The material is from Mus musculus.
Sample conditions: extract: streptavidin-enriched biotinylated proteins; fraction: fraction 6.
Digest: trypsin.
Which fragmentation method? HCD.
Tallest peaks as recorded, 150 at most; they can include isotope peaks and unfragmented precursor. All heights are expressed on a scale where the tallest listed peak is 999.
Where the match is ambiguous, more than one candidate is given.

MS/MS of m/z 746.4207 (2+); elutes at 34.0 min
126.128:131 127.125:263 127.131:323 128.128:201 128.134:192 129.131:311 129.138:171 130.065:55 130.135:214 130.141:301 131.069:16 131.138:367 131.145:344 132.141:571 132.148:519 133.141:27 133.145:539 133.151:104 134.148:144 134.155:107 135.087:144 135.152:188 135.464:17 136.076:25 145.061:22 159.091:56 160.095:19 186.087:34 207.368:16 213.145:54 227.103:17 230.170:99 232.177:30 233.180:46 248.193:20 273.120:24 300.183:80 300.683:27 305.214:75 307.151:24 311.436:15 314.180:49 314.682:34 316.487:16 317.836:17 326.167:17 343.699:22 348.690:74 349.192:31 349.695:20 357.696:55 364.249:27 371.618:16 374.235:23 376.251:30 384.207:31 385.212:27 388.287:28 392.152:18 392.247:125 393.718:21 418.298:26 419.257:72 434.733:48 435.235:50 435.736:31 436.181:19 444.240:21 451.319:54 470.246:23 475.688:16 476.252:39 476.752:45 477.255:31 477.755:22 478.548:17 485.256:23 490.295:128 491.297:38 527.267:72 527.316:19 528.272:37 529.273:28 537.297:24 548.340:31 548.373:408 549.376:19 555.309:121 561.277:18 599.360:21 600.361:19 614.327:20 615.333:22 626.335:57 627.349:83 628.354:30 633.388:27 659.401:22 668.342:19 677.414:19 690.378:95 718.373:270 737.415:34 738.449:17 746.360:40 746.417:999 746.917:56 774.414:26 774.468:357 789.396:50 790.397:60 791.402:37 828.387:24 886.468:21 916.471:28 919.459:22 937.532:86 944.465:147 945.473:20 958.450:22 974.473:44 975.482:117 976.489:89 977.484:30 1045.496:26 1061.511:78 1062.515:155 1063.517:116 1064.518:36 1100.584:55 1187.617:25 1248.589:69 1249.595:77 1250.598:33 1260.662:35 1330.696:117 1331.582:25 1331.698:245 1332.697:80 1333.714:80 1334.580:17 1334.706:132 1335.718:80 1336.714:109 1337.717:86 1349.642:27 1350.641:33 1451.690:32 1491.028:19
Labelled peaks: 126.128 [reporter], 127.125 [reporter], 127.131 [reporter], 128.128 [reporter], 128.134 [reporter], 129.131 [reporter], 129.138 [reporter], 130.135 [reporter], 130.141 [reporter], 131.138 [reporter], 131.145 [reporter], 132.141 [reporter], 132.148 [reporter], 133.141 [reporter], 133.145 [reporter], 133.151 [reporter], 134.148 [reporter], 134.155 [reporter], 135.152 [reporter], 136.076 [imm. Y], 305.214 [cleaved tag], 364.249 [a1], 392.247 [b1], 451.319 [y1], 527.316 [a2], 537.297 [b2-H2O], 548.373 [y2], 549.376 [y2 isotope], 555.309 [b2], 659.401 [y3-H2O], 677.414 [y3], 690.378 [a3], 718.373 [b3], 737.415 [p-H2O 2+], 746.417 [p 2+], 746.917 [p 2+ isotope], 774.468 [y4], 916.471 [a5], 937.532 [y5], 944.465 [b5], 945.473 [b5 isotope], 1100.584 [y6]
Match: (tmtpro)-SYYPEPK(tmtpro)
Estimated probability: 0.99
Mods: a TMTpro tag on the N-terminus and a TMTpro tag on K7; Chemical formula: C58[13C]14H108N10[15N]4O19; Mass error: +0.1 ppm; Backbone bonds with an ion: 6 of 6; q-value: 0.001; From protein: NADP-dependent malic enzyme, mitochondrial (Me3, Q8BMF3); Location: 563-569; Taxon: Mus musculus; Neutral mass: 1490.827 Da